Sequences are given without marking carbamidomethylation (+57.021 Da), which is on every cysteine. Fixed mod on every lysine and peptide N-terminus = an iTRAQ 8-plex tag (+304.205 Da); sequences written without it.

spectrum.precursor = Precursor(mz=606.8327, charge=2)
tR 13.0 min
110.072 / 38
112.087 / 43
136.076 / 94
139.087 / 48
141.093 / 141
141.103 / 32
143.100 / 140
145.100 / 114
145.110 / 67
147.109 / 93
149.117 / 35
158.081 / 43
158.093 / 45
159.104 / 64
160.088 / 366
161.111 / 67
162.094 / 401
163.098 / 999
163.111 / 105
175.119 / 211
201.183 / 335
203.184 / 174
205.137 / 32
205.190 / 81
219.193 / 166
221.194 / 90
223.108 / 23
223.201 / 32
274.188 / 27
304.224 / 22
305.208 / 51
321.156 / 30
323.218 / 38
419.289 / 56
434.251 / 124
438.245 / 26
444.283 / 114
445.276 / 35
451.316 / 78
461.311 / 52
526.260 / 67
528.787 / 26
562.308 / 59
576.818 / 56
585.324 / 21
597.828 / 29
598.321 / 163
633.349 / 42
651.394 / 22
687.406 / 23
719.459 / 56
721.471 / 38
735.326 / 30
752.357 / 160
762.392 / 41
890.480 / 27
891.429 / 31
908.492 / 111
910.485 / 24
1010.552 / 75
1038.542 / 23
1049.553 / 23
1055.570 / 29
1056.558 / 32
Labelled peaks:
175.12 y1
526.26 y4
752.36 y6
461.31 b1
687.41 b3
438.25 b5(2+)
1038.54 b6
158.09 y1-NH3
321.16 y2-NH3
735.33 y6-NH3
1010.55 a6
597.83 prec-H2O(2+)
598.32 prec-NH3(2+)
112.09 immonium R-NH3
136.08 immonium Y
305.21 tag ion
Best hit: RPETSYR
Confidence: probable, 85%
Lower-ranked matches: anything else, outside chance, 15%
Modified residues: only the fixed ones | Monoisotopic mass: 1211.6565 Da | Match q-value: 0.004 | Species: Homo sapiens | Measured neutral mass: 1211.651 Da | Order not fixed by the main ion series: P2-E3, T4-S5

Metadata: Sample from Homo sapiens. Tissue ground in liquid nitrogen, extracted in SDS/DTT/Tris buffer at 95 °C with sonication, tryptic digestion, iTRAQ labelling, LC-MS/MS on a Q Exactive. Experimental condition: material: uterosacral ligament connective tissue. Protease used: trypsin. Spectra from Q Exactive.